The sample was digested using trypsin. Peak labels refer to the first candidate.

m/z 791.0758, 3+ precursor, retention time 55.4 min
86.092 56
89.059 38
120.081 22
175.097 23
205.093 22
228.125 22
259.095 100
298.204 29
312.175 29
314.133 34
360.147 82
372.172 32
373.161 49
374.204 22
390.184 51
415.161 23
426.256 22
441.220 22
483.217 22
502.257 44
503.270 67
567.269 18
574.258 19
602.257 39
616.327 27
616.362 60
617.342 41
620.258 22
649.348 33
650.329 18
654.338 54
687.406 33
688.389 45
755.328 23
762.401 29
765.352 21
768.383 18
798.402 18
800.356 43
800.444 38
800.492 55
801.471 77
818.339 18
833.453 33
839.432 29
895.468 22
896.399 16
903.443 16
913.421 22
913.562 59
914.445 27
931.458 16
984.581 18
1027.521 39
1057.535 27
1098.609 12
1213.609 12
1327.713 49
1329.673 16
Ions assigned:
- 360.147: b3
- 503.270: y4
- 602.257: b5-H2O
- 616.362: y5
- 620.258: b5
- 654.338: PTLLND internal
- 687.406: y6
- 800.356: b7-H2O
- 800.492: y7
- 913.421: b8-H2O
- 913.562: y8
- 931.458: b8
- 1027.521: b9-NH3
- 1327.713: y12
Putative peptide: [Carbamidomethyl]-SNTPYPTLLNDNALLALLQDK (long shot, 35%)
Precursor neutral mass: 2370.206 Da